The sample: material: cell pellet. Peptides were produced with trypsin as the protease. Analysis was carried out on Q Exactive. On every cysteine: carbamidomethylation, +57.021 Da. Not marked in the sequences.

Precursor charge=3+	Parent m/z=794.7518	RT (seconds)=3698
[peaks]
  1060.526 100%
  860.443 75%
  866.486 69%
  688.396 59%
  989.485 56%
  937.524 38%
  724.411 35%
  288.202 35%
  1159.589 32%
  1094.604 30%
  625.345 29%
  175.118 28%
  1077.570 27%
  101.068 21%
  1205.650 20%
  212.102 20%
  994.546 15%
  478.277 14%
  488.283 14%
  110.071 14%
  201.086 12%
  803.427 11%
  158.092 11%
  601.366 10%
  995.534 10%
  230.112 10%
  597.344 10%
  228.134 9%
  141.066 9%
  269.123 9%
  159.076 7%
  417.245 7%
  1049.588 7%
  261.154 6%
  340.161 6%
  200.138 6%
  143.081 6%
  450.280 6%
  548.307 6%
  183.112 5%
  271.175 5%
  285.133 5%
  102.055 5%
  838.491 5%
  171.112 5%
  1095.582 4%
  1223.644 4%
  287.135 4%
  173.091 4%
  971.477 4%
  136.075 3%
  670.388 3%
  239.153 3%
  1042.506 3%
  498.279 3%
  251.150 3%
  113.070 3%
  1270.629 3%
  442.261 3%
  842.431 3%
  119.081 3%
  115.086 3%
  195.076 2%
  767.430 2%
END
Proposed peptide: AGVIHFVAAAGTQVAEGDSLAEIR (confidence 99%)
Modifications: none | Chemical formula: C104H168N30O34 | Calculated monoisotopic mass: 2381.2339 Da | Precursor error: -0.1 ppm | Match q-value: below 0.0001 | Neutral mass: 2381.234 Da | Order taken from the database: A1-V3, I4-H5
Annotation:
102.055  immonium E
110.071  immonium H
115.086  int(AA-CO)
141.066  int(GT-H2O)
143.081  int(AA)
158.092  y1-NH3
159.076  int(GT)
171.112  int(VA)
173.091  int(AE-CO)
175.118  y1
200.138  a3
201.086  int(AE)
212.102  int(TQ-H2O)
228.134  b3
230.112  int(TQ)
251.150  int(IH)
269.123  int(GTQ-H2O)
271.175  y2-NH3
285.133  int(HF)
287.135  int(GTQ)
288.202  y2
417.245  y3
450.280  a5
478.277  b5
488.283  y4
601.366  y5
625.345  b6
670.388  y6-H2O
688.396  y6
724.411  b7
803.427  y7
838.491  a9
842.431  y8-H2O
860.443  y8
866.486  b9
937.524  b10
971.477  y9-H2O
989.485  y9
994.546  b11
1042.506  y10-H2O
1060.526  y10
1095.582  b12
1159.589  y11
1205.650  b13-H2O
1223.644  b13
1270.629  y12-NH3